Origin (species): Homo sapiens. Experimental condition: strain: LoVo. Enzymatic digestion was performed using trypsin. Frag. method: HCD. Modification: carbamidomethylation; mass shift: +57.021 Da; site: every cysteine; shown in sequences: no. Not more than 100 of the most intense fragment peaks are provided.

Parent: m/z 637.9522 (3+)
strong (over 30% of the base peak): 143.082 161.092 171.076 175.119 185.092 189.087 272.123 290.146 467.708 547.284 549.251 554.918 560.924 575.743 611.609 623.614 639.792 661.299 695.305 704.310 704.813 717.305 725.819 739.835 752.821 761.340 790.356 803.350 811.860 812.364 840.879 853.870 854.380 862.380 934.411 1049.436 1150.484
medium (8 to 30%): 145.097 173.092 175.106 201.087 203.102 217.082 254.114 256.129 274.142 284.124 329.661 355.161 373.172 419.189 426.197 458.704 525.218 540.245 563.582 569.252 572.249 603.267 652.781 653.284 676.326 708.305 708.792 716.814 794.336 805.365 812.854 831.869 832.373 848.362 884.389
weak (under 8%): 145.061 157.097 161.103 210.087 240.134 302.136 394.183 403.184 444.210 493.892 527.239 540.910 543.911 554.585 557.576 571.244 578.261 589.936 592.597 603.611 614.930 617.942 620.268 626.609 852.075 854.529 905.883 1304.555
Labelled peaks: 175.119 [y1 +R] | 290.146 [y2 +D] | 419.189 [y3 +E] | 547.284 [y4 +K] | 274.142 [y4++] | 676.326 [y5 +E] | 805.365 [y6 +E] | 403.184 [y6++] | 934.411 [y7 +E] | 467.708 [y7++] | 1049.436 [y8 +D] | 525.218 [y8++] | 1150.484 [y9 +T] | 575.743 [y9++] | 639.792 [y10++ +K] | 704.310 [y11++ +E] | 739.835 [y12++ +A] | 790.356 [y13++ +T] | 527.239 [y13+++] | 840.879 [y14++ +T] | 560.924 [y14+++] | 884.389 [y15++ +S] | 589.936 [y15+++] | 145.061 [b1 +(+43.01)-T] | 811.860 [b14++] | 329.661 [y5-H2O++] | 394.183 [y6-H2O++] | 458.704 [y7-H2O++] | 695.305 [y11-H2O++] | 831.869 [y14-H2O++] | 832.373 [y14-NH3++] | 373.172 [b7-NH3++] | 803.350 [b14-NH3++] | 145.097 [int(TA-CO)] | 161.092 [int(ST-CO)] | 171.076 [int(ST-H2O)] | 173.092 [int(TA)] | 175.106 [int(TT-CO)] | 185.092 [int(TT-H2O)] | 189.087 [int(ST)] | 201.087 [int(AE)] | 203.102 [int(TT)] | 217.082 [int(TD)] | 284.124 [int(TAE-H2O)] | 302.136 [int(TAE)] | 704.813 [y11++ 13C] | 812.364 [b14++ 13C]
Top hit: (+43.01)-TSTTAEKTDEEEKEDR - 60%; TSTTAEK(+43.01)TDEEEKEDR - 35%
The peaks do not settle the modification site.
Precursor neutral mass: 1910.835 Da